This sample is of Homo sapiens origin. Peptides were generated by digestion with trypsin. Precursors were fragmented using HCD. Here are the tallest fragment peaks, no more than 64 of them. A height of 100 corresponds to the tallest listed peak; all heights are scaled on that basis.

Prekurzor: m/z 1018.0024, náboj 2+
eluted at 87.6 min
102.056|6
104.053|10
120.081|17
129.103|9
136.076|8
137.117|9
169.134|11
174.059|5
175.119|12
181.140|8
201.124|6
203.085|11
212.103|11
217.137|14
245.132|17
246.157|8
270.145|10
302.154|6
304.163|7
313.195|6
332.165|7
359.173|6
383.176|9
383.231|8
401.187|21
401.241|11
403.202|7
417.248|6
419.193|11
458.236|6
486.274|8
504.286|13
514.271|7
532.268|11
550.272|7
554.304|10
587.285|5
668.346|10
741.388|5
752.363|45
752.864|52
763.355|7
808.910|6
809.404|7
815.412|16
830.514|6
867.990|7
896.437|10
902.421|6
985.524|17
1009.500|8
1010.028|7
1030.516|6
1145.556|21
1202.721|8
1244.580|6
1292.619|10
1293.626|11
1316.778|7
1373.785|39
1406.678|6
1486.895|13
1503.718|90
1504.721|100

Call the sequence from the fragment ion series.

Precursor (2+) at m/z 1018.0024: neutral mass 2033.990 Da.

With water plus a proton (19.018) as the starting point, the y ladder from the C-terminus reads:
y1 175.119: +156.101 = R
y2 304.163: +129.044 = E
y3 417.248: +113.085 = L/I
y4 554.304: +137.056 = H
y5 668.346: +114.042 = N
y6 815.412: +147.066 = F
y8 985.524: +170.112 = possibly A + V, or G + L/I
y9 1145.556: +160.032 = C(+57.02)
y10 1292.619: +147.063 = F
y11 1406.678: +114.059 = N
y12 1503.718: +97.040 = P
Remaining mass between the last y ion and MH+: 531.28 = a stretch that the mass alone does not identify

The b-ion series, read from the N-terminus, with a start of 1.007 (one proton):
b2 245.132: +244.125 = possibly F + P, or L/I + M
b3 332.165: +87.033 = S
b4 419.193: +87.028 = S

The complement of y 1503.718 lies 113.09 from b 419.193: L/I

Combined: <gap 244.125>SSLPNFC[Carbamidomethyl]<gap 170.112>FNHLER. These steps give only the mass of each gap. Read L as L or I.

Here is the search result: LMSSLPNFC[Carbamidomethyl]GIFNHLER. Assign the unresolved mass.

244.125: LM, 244.125 by calculation
170.112: GI, 170.106 by calculation
The peptide's calculated mass is 2033.982 Da.

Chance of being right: 99%
Fragment ions:
102.056 → E immonium
104.053 → M immonium
120.081 → F immonium
175.119 → y1
201.124 → int(SL)
212.103 → int(PN)
217.137 → a2
245.132 → b2
304.163 → y2
332.165 → b3
359.173 → int(PNF)
401.187 → b4-H2O
417.248 → y3
419.193 → b4
514.271 → b5-H2O
554.304 → y4
668.346 → y5
752.363 → y12++
752.864 → y12++ iso1
808.910 → y13++
815.412 → y6
985.524 → y8
1009.500 → precursor-NH3++
1145.556 → y9
1292.619 → y10
1293.626 → y10 iso1
1406.678 → y11
1503.718 → y12
1504.721 → y12 iso1